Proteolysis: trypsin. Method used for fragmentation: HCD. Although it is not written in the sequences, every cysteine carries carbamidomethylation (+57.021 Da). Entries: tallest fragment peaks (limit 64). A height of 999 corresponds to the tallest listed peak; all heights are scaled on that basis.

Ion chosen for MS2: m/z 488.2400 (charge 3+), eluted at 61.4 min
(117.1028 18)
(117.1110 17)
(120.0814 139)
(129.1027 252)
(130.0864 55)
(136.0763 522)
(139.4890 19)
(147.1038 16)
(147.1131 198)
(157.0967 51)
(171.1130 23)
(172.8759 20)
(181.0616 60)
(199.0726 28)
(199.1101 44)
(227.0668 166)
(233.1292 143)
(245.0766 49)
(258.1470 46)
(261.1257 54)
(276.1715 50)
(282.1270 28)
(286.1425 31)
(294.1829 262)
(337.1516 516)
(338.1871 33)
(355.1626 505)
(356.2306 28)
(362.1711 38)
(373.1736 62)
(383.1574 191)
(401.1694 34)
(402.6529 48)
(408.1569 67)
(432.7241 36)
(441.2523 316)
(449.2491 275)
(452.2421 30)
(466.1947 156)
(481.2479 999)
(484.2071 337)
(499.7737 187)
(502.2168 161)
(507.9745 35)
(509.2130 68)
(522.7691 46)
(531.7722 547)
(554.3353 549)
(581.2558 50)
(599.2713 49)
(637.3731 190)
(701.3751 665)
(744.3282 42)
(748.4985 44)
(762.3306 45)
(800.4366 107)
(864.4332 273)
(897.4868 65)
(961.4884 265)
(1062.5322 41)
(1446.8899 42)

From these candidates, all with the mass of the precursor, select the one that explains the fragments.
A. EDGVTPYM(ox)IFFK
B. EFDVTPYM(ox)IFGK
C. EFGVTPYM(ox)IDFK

A: EDGVTPYM(ox)IFFK.

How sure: 90%
Peaks accounted for: 147.1131 [y1], 294.1829 [y2], 441.2523 [y3], 554.3353 [y4], 701.3751 [y5], 864.4332 [y6], 432.7241 [y6(2+)], 961.4884 [y7], 481.2479 [y7(2+)], 1062.5322 [y8], 531.7722 [y8(2+)], 245.0766 [b2], 401.1694 [b4], 502.2168 [b5], 599.2713 [b6], 762.3306 [b7], 129.1027 [y1-18], 130.0864 [y1-17], 276.1715 [y2-18], 637.3731 [y5-64], 800.4366 [y6-64], 897.4868 [y7-64], 449.2491 [y7-64(2+)], 499.7737 [y8-64(2+)], 522.7691 [y8-18(2+)], 227.0668 [b2-18], 383.1574 [b4-18], 484.2071 [b5-18], 581.2558 [b6-18], 744.3282 [b7-18], 373.1736 [a4], 157.0967 [internal GV], 171.1130 [internal TP-28], 199.1101 [internal TP], 233.1292 [internal PY-28], 258.1470 [internal GVT], 261.1257 [internal PY], 362.1711 [internal TPY], 408.1569 [internal PYM(ox)], 120.0814 [imm. F], 136.0763 [imm. Y]